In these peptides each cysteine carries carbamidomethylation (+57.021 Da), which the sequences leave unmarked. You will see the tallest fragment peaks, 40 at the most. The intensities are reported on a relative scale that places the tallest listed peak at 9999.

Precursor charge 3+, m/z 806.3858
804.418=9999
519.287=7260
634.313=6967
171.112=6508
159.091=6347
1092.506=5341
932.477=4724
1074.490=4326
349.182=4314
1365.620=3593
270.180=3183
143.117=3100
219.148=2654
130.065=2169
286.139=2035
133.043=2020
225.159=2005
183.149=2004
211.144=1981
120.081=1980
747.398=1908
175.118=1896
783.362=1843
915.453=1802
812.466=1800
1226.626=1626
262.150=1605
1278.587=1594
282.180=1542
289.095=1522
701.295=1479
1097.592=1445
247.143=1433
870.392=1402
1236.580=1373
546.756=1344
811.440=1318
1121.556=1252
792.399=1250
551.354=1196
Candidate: GLVPLAGSNNESWCQGLDGLSSR
Match probability: 99%
PTMs: only the fixed ones | Elemental formula: C101H161N31O36S | Calculated monoisotopic mass: 2416.1441 Da | Organism: Marchantia polymorpha | Observed mass: 2416.136 Da
Marked peaks:
* 175.118 = y1
* 262.150 = y2
* 349.182 = y3
* 519.287 = y5
* 634.313 = y6
* 747.398 = y7
* 804.418 = y8
* 932.477 = y9
* 1092.506 = y10
* 546.756 = y10^2+
* 1278.587 = y11
* 1365.620 = y12
* 1074.490 = y20^2+
* 171.112 = b2
* 270.180 = b3
* 551.354 = b6
* 915.453 = y9-NH3
* 1121.556 = b12-H2O
* 143.117 = a2
* 183.149 = int. PL-CO
* 211.144 = int. PL
* 282.180 = int. PLA
* 286.139 = int. GLD
* 289.095 = int. CQ
* 133.043 = immonium C(cam)
* 159.091 = immonium W

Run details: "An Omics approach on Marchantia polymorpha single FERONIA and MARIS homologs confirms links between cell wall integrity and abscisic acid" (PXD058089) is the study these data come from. Species of origin: Marchantia polymorpha. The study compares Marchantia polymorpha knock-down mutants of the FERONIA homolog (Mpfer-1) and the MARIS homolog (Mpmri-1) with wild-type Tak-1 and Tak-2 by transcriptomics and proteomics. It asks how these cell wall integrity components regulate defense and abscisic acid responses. Protease used: trypsin. The peptide ions were fragmented by HCD; the mass spectrometer was Q Exactive Plus.